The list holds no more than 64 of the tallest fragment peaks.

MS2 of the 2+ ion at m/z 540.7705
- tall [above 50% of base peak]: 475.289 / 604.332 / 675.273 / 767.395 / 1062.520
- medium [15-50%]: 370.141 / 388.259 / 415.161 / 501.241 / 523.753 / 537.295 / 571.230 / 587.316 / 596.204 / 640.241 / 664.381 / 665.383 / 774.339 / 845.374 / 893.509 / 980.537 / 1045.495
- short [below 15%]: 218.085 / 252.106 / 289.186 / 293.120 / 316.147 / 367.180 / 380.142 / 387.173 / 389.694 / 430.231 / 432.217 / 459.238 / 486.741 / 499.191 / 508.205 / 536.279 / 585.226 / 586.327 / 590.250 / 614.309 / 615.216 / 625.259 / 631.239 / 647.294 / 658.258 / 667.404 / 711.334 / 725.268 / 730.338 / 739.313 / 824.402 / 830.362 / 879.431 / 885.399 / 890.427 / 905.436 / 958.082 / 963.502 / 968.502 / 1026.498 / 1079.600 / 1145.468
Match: [Carbamidomethyl]-QQYESVAAK - 65%; something else - 35%
Peak identities:
ion	m/z
y3+	289.186
y4+	388.259
y5+	475.289
internal-QYES	508.205
y6-H2O+	586.327
y6+	604.332
b5-H2O+	675.273
y7+	767.395
b6-H2O+	774.339
b7-H2O+	845.374

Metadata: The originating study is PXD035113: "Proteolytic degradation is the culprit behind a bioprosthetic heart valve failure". Source species: Homo sapiens. Proteins were digested with trypsin. The measurements were made on maXis.